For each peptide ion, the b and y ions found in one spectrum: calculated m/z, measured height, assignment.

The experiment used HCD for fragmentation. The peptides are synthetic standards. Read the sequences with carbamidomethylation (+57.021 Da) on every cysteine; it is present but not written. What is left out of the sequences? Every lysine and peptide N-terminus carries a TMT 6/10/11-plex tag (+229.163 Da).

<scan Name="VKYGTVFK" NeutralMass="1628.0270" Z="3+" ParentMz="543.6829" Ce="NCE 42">
<mz>329.239 343.752 376.276 425.284 453.794 504.318 523.344 553.852 622.413 627.387 650.905 686.497 723.460 780.482 906.581 943.545 1007.629</mz>
<abundance>0.540 0.310 1.000 0.170 0.220 0.470 0.830 0.240 0.220 0.050 0.160 0.100 0.160 0.300 0.070 0.270 0.100</abundance>
<label>"b1" "b2^2" "y1" "b3^2" "b4^2" "b5^2" "y2" "b6^2" "y3" "b7^2" "y7^2" "b2" "y4" "y5" "b4" "y6" "b5"</label>
</scan>

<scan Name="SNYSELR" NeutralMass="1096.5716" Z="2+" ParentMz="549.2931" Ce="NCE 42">
<mz>175.119 288.203 317.202 417.246 431.245 504.278 594.308 667.341 681.341 781.384 810.383</mz>
<abundance>0.820 1.000 0.120 0.030 0.320 0.050 0.300 0.050 0.320 0.080 0.490</abundance>
<label>"y1" "y2" "b1" "y3" "b2" "y4" "b3" "y5" "b4" "y6" "b5"</label>
</scan>

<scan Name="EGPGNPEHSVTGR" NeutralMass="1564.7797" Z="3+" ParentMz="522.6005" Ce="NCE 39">
<mz>175.119 232.140 328.677 333.188 359.213 393.199 416.234 432.257 441.725 513.287 519.289 524.256 567.773 570.308 575.784 604.294 656.347 684.351 781.404 785.390 882.443 910.447</mz>
<abundance>0.150 0.040 0.410 0.080 0.120 0.030 0.290 0.170 0.190 0.050 0.750 0.080 0.040 0.330 0.020 0.030 0.890 1.000 0.030 0.120 0.190 0.220</abundance>
<label>"y1" "y2" "y6^2" "y3" "b1" "y7^2" "b2" "y4" "y8^2" "b3" "y5" "b8^2" "b9^2" "b4" "y11^2" "y12^2" "y6" "b5" "b6" "y7" "y8" "b7"</label>
</scan>

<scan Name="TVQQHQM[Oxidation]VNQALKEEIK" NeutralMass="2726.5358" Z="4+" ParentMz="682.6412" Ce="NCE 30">
<mz>331.218 376.276 412.235 430.286 476.264 489.360 549.782 552.855 558.345 599.316 609.397 618.402 644.916 656.337 661.040 681.387 686.403 708.945 720.367 747.068 747.445 755.885 765.966 815.501 823.462 889.018 951.521 953.048 1104.703</mz>
<abundance>0.073 0.309 0.527 0.146 1.000 0.273 0.436 0.200 0.436 0.109 0.291 0.146 0.400 0.146 0.382 0.146 0.927 0.291 0.109 0.055 0.291 0.055 0.764 0.673 0.418 0.309 0.055 0.182 0.073</abundance>
<label>"b1" "y1" "b5^2" "b2" "b6^2" "y2" "b7^2" "y5^2" "b3" "b8^2" "y6^2" "y3" "y7^2" "b9^2" "b13^3" "y13^3" "b4" "y8^2" "b10^2" "b15^3" "y4" "b11^2" "y9^2" "y10^2" "b5" "y11^2" "b6" "y12^2" "y5"</label>
</scan>

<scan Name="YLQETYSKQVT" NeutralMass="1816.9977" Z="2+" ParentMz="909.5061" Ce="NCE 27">
<mz>393.234 506.318 634.376 704.450 736.414 763.419 791.482 800.443 849.977 864.466 954.546 1027.530 1055.593 1114.562 1184.636 1312.695 1425.779</mz>
<abundance>0.160 0.130 0.090 0.040 0.180 0.140 0.080 0.570 1.000 0.090 0.100 0.060 0.130 0.030 0.120 0.150 0.190</abundance>
<label>"b1" "b2" "b3" "y4" "b8^2" "b4" "y5" "b9^2" "b10^2" "b5" "y6" "b6" "y7" "b7" "y8" "y9" "y10"</label>
</scan>

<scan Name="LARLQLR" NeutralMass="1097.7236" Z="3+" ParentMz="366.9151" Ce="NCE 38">
<mz>175.119 285.700 288.203 342.242 343.254 378.746 406.271 414.291 416.262 529.346</mz>
<abundance>1.000 0.320 0.270 0.110 0.580 0.230 0.390 0.370 0.460 0.410</abundance>
<label>"y1" "b3^2" "y2" "b4^2" "b1" "y6^2" "b5^2" "b2" "y3" "y4"</label>
</scan>